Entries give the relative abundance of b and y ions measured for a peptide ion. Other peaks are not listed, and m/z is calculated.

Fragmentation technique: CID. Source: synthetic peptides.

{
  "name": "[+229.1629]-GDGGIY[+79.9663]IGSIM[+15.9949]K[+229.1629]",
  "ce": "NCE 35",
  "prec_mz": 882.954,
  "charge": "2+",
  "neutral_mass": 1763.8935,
  "mzs": [287.192,376.276,402.219,447.270,459.240,516.262,523.311,568.785,629.346,636.395,723.427,739.862,780.449,872.375,893.533,985.459,1042.481,1129.513,1136.562,1242.597,1249.646,1306.668,1363.689,1389.632,1478.716],
  "intensities": [2.0,88.0,100.0,4.0,37.0,17.0,19.0,1.0,31.0,12.0,4.0,3.0,32.0,9.0,13.0,24.0,13.0,4.0,18.0,12.0,5.0,9.0,62.0,81.0,3.0],
  "ion": ["b1","y1","b2","y6^2+","b3","b4","y2","y7^2+","b5","y3","y4","y11^2+","y5","b6","y6","b7","b8","b9","y7","b10","y8","y9","y10","b11","y11"]
}

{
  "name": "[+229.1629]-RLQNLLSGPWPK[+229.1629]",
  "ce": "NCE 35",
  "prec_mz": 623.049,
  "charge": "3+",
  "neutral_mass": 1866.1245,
  "mzs": [237.168,330.208,371.232,376.276,378.734,386.271,407.245,427.774,450.761,473.328,484.316,507.303,527.832,556.343,604.869,659.408,684.896,697.909,741.457,746.435,756.461,813.482,854.541,900.514,967.625,1013.598,1054.657,1111.678,1394.811],
  "intensities": [2.0,1.0,6.0,9.0,7.0,1.0,5.0,14.0,2.0,100.0,19.0,1.0,22.0,27.0,10.0,6.0,7.0,21.0,1.0,3.0,12.0,16.0,10.0,15.0,9.0,2.0,8.0,9.0,2.0],
  "ion": ["y2^2+","y3^2+","b4^2+","y1","y4^2+","b1","y5^2+","b5^2+","y6^2+","y2","b6^2+","y7^2+","b7^2+","b8^2+","b9^2+","y3","y10^2+","b10^2+","b4","b11^2+","y4","y5","b5","y6","b6","y7","b7","b8","b10"]
}

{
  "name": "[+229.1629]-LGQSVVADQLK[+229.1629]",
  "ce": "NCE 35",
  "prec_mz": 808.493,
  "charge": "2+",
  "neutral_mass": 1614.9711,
  "mzs": [343.254,376.276,400.276,489.360,528.334,615.366,617.418,714.435,732.445,803.482,813.503,884.540,902.551,999.567,1001.619,1088.651,1127.626,1216.710,1240.710,1273.731],
  "intensities": [10.0,23.0,7.0,10.0,16.0,17.0,100.0,35.0,15.0,8.0,9.0,15.0,26.0,98.0,17.0,15.0,11.0,4.0,14.0,19.0],
  "ion": ["b1","y1","b2","y2","b3","b4","y3","b5","y4","y5","b6","b7","y6","b8","y7","y8","b9","y9","b10","y10"]
}

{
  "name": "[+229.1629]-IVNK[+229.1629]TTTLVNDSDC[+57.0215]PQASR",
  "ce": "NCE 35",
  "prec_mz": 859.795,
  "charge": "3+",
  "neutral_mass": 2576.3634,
  "mzs": [333.188,343.254,359.669,442.323,457.315,461.247,507.839,556.366,558.299,608.887,624.767,665.429,714.963,718.330,771.985,829.498,832.881,833.357,873.014,913.624,920.389,930.528,1010.543,1011.510,1014.671,1035.416,1059.069,1068.531,1115.719,1118.065,1123.099,1149.459,1158.617,1202.133,1216.767,1248.527,1329.851,1361.611,1428.919,1462.659,1563.707,1664.754],
  "intensities": [1.0,8.0,2.0,4.0,6.0,1.0,8.0,2.0,25.0,30.0,2.0,51.0,29.0,71.0,10.0,76.0,2.0,8.0,2.0,2.0,36.0,100.0,16.0,7.0,1.0,7.0,2.0,7.0,3.0,23.0,3.0,21.0,5.0,10.0,2.0,13.0,2.0,7.0,3.0,3.0,3.0,1.0],
  "ion": ["y3","b1","y6^2+","b2","b4^2+","y4","b5^2+","b3","y5","b7^2+","y11^2+","b8^2+","b9^2+","y6","b10^2+","b11^2+","y15^2+","y7","b12^2+","b4","y8","b13^2+","b14^2+","y16^2+","b5","y9","b15^2+","y17^2+","b6","y18^2+","b16^2+","y10","b17^2+","b18^2+","b7","y11","b8","y12","b9","y13","y14","y15"]
}

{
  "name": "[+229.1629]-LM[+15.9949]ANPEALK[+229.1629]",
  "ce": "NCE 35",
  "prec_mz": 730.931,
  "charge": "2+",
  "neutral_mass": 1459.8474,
  "mzs": [343.254,345.223,376.276,393.750,450.771,486.290,489.360,490.290,560.397,561.327,675.370,689.440,772.422,786.492,900.535,901.465,971.572,972.502,1085.586,1118.608],
  "intensities": [49.0,12.0,36.0,5.0,5.0,6.0,28.0,18.0,71.0,29.0,91.0,35.0,7.0,100.0,27.0,39.0,28.0,25.0,22.0,23.0],
  "ion": ["b1","y4^2+","y1","y5^2+","y6^2+","y7^2+","y2","b2","y3","b3","b4","y4","b5","y5","y6","b6","y7","b7","b8","y8"]
}

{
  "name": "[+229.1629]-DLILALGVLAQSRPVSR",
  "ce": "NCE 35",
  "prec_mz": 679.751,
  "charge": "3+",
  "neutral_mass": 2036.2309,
  "mzs": [262.151,345.197,351.206,415.236,450.754,458.272,507.296,556.830,571.365,585.341,614.373,641.883,684.449,701.405,733.944,755.486,790.490,829.464,839.017,847.028,868.570,888.551,900.501,925.592,932.067,1013.585,1024.660,1112.653,1137.745,1169.675,1208.782,1282.759,1336.840,1423.872],
  "intensities": [3.0,30.0,6.0,5.0,5.0,71.0,6.0,15.0,51.0,26.0,56.0,34.0,38.0,11.0,60.0,63.0,100.0,5.0,6.0,88.0,27.0,11.0,7.0,54.0,47.0,7.0,21.0,5.0,8.0,16.0,3.0,1.0,3.0,2.0],
  "ion": ["y2","b1","y6^2+","y7^2+","y8^2+","y4","y9^2+","y10^2+","b3","y11^2+","y5","y12^2+","b4","y6","y14^2+","b5","b13^2+","y7","b14^2+","y16^2+","b6","b15^2+","y8","b7","b16^2+","y9","b8","y10","b9","y11","b10","y12","b11","b12"]
}

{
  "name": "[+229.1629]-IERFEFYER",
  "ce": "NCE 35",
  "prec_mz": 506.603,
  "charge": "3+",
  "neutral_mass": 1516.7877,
  "mzs": [175.119,304.162,307.650,314.703,343.254,388.237,445.706,452.758,467.225,472.297,523.756,526.292,588.278,607.824,614.293,672.345,743.336,890.404,1051.577],
  "intensities": [20.0,4.0,1.0,25.0,7.0,4.0,1.0,39.0,18.0,17.0,24.0,12.0,5.0,27.0,41.0,100.0,9.0,9.0,1.0],
  "ion": ["y1","y2","y4^2+","b3^2+","b1","b4^2+","y6^2+","b5^2+","y3","b2","y7^2+","b6^2+","y8^2+","b7^2+","y4","b8^2+","y5","y6","b6"]
}

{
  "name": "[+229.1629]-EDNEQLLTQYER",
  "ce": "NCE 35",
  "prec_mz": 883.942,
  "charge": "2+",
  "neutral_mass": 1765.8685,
  "mzs": [304.162,359.213,467.225,474.240,588.283,595.283,717.325,809.415,845.384,922.499,958.468,1050.558,1071.552,1172.600,1179.600,1293.643,1300.658,1408.670,1463.722,1592.764],
  "intensities": [2.0,22.0,8.0,88.0,19.0,10.0,44.0,26.0,12.0,21.0,55.0,43.0,55.0,17.0,16.0,100.0,14.0,29.0,7.0,36.0],
  "ion": ["y2","b1","y3","b2","b3","y4","b4","y6","b5","y7","b6","y8","b7","b8","y9","y10","b9","y11","b10","b11"]
}

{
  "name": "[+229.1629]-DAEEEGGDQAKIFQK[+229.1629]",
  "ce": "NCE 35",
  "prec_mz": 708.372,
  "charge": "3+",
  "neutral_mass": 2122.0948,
  "mzs": [345.197,376.276,416.234,446.795,482.313,504.334,545.277,546.342,603.856,632.367,651.403,660.877,674.319,680.315,725.399,736.857,764.487,789.920,803.362,810.391,854.441,860.383,874.420,889.960,892.582,917.405,963.619,1032.432,1160.490,1231.528,1359.623],
  "intensities": [4.4,22.1,4.4,11.8,4.4,25.0,11.8,20.6,2.9,2.9,100.0,16.2,16.2,14.7,4.4,44.1,57.4,2.9,26.5,11.8,1.5,7.4,7.4,4.4,13.2,5.9,4.4,30.9,11.8,25.0,4.4],
  "ion": ["b1","y1","b2","y5^2+","y6^2+","y2","b3","y7^2+","y8^2+","y9^2+","y3","y10^2+","b4","b11^2+","y11^2+","b12^2+","y4","y12^2+","b5","b13^2+","y13^2+","b6","b14^2+","y14^2+","y5","b7","y6","b8","b9","b10","b11"]
}